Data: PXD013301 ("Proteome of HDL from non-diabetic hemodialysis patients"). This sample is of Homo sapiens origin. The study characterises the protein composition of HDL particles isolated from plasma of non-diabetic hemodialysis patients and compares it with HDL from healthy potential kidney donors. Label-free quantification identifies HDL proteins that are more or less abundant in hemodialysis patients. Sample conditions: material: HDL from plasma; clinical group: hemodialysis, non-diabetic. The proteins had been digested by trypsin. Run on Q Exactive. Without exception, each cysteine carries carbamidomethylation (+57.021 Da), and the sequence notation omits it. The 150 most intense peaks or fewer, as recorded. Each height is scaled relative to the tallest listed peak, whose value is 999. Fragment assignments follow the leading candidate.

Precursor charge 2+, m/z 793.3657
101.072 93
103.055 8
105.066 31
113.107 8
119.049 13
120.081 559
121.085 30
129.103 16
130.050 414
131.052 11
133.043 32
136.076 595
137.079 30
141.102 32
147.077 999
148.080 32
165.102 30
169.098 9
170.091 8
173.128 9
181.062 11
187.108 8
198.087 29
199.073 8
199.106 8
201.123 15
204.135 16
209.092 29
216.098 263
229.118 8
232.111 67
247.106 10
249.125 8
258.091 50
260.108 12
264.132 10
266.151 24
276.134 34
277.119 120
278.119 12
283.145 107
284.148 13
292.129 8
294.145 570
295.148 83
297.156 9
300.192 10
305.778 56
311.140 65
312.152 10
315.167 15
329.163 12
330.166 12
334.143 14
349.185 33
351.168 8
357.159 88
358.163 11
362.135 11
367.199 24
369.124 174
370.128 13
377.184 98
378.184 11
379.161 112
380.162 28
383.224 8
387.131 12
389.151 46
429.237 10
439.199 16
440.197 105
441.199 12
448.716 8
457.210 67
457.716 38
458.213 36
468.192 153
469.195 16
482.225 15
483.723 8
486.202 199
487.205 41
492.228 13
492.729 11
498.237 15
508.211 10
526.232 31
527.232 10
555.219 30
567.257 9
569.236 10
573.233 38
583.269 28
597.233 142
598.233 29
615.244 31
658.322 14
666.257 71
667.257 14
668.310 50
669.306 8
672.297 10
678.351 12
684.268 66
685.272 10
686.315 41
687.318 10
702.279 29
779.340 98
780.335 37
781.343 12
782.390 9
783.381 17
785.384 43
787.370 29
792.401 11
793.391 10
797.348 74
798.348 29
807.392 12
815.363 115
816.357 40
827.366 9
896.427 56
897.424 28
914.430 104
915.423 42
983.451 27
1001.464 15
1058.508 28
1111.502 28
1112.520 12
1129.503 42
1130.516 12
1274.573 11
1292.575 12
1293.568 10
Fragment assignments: 147.08: y1 +Q, 294.15: y2 +F, 457.21: y3 +Y, 672.30: y5 +SQ, 387.13: b3 +EPC, 486.20: b4 +V, 615.24: b5 +E, 702.28: b6 +S, 815.36: b7 +L, 914.43: b8 +V, 1001.46: b9 +S, 1292.58: b11 +QY, 130.05: y1-NH3, 276.13: y2-H2O, 277.12: y2-NH3, 439.20: y3-H2O, 567.26: y4-H2O, 209.09: b2-H2O, 369.12: b3-H2O, 468.19: b4-H2O, 597.23: b5-H2O, 684.27: b6-H2O, 797.35: b7-H2O, 896.43: b8-H2O, 983.45: b9-H2O, 1111.50: b10-H2O, 1274.57: b11-H2O, 199.11: a2, 787.37: a7, 169.10: int VS-H2O, 173.13: int SL-CO, 187.11: int VS, 198.09: int SQ-H2O, 201.12: int SL, 216.10: int SQ, 229.12: int VE, 232.11: int CV-CO, 258.09: int PC, 260.11: int CV, 264.13: int QY-CO, 283.15: int YF-CO, 292.13: int QY, 297.16: int VSQ-H2O, 300.19: int SLV, 311.14: int YF, 315.17: int VSQ, 330.17: int ESL, 357.16: int PCV, 379.16: int SQY, 389.15: int CVE, 429.24: int VESL, 526.23: int SQYF, 573.23: int PCVES, 686.32: int PCVESL, 101.07: imm(Q), 120.08: imm(F), 133.04: imm(C(cam)), 136.08: imm(Y), 121.09: imm(F) iso1, 131.05: y1-NH3 iso1, 137.08: imm(Y) iso1, 148.08: y1 iso1, 278.12: y2-NH3 iso1, 284.15: int YF-CO iso1, 295.15: y2 iso1, 358.16: int PCV iso1, 370.13: b3-H2O iso1, 380.16: int SQY iso1, 458.21: y3 iso1, 469.20: b4-H2O iso1, 487.21: b4 iso1, 527.23: int SQYF iso1, 598.23: b5-H2O iso1, 685.27: b6-H2O iso1, 687.32: int PCVESL iso1, 798.35: b7-H2O iso1, 897.42: b8-H2O iso1, 1293.57: b11 iso1
Proposed sequence: EPCVESLVSQYFQ (99%)
PTMs: only the fixed ones; Formula: C70H104N16O24S; Calculated monoisotopic mass: 1584.7130 Da; Error: +2.4 ppm; Backbone bonds with an ion: 10 of 12; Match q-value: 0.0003; From protein: Apolipoprotein A-II (APOA2, P02652); Protein's organism: Homo sapiens; Precursor neutral mass: 1584.717 Da; Cleavage: one end was not made by the enzyme